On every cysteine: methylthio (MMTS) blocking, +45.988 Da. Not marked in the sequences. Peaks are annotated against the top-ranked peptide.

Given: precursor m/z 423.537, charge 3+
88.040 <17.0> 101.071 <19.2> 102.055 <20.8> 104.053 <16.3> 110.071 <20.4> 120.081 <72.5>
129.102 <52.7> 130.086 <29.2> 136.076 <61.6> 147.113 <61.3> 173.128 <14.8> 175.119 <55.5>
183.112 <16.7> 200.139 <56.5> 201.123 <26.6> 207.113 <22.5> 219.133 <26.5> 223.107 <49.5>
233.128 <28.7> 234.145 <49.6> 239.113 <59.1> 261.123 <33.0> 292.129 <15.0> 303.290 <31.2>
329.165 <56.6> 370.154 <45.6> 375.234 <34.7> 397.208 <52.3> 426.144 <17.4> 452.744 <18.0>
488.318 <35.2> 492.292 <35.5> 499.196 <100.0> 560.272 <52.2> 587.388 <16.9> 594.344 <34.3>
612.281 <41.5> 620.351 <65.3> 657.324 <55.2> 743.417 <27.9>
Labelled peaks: 147.113 -> y(1)+, 234.145 -> y(2)+, 397.208 -> y(3)+, 560.272 -> y(4)+, 657.324 -> y(5)+, 329.165 -> y(5)++, 239.113 -> b(2)+, 370.154 -> b(3)+, 499.196 -> b(4)+, 612.281 -> b(5)+, 129.102 -> y(1)-H2O+, 130.086 -> y(1)-NH3+, 233.128 -> PY-CO internal, 261.123 -> PY internal, 102.055 -> immonium E, 104.053 -> immonium M, 110.071 -> immonium H, 136.076 -> immonium Y
Putative peptide: THMELPYYSK
P(correct): 99%
Mods: none; Chemical formula: C58H85N13O17S; Calculated mass: 1267.5907 Da; Explained intensity: 54%; Backbone bonds with an ion: 8 of 9; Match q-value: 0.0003; Protein: Origin recognition complex subunit 5 (Orc5, Q9WUV0); Protein positions: 298-307; Termini: one end was not made by the enzyme

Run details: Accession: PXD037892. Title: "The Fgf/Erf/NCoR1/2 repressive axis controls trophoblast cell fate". The sample was prepared from Mus musculus. Sample details: strain: TSGFP trophoblast stem cell line; material: trophoblast stem cells; genotype: Tbl1x-3xFlag overexpression; treatment: PD0325901; dose: 3 µM; extract: anti-FLAG co-immunoprecipitation of nuclear extract, on-bead digest; method: Q Exactive HF. Protein cleavage by trypsin. Dissociation method: HCD.